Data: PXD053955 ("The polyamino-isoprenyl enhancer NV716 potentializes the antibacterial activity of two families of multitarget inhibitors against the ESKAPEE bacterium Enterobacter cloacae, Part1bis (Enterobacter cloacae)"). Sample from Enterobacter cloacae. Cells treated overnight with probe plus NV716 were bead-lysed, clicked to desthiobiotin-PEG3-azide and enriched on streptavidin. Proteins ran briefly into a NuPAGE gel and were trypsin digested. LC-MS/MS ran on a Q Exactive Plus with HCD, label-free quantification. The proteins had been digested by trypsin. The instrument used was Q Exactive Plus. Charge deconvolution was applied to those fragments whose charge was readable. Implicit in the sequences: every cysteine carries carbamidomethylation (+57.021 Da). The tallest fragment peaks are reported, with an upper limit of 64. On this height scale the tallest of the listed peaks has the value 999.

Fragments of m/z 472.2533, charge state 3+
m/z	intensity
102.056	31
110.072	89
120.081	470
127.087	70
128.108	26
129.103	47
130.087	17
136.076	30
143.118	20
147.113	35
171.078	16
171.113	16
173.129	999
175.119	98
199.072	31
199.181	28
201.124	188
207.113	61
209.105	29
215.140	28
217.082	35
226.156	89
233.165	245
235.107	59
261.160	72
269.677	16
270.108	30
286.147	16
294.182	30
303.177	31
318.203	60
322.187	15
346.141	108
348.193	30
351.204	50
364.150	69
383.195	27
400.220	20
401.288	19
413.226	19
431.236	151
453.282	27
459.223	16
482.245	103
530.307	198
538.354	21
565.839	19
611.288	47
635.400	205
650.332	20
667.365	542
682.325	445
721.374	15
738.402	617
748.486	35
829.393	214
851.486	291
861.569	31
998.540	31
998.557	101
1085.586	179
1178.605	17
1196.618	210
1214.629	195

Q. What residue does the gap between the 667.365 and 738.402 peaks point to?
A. The difference is 71.037, which corresponds to alanine (A), residue mass 71.037.

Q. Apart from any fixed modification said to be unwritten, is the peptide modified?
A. No, there is none to report.

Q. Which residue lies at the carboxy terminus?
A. Arginine (R).

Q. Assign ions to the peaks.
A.
mz,ion
175.119,y1 +R
303.177,y2 +Q
431.236,y3 +Q
530.307,y4 +V
667.365,y5 +H
738.402,y6 +A
851.486,y7 +L
998.557,y8 +F
1085.586,y9 +S
1214.629,y10 +E
201.124,b2 +SL
413.226,y3-H2O
650.332,y5-NH3
721.374,y6-NH3
1196.618,y10-H2O
173.129,a2
199.072,ES-H2O internal
207.113,SF-CO internal
209.105,AH internal
217.082,ES internal
233.165,FL-CO internal
235.107,SF internal
261.160,FL internal
322.187,LAH internal
346.141,ESF-H2O internal
348.193,SFL internal
364.150,ESF internal
102.056,imm E
110.072,imm H
120.081,imm F

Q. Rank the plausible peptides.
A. SLESFLAHVQQR, confident, 99%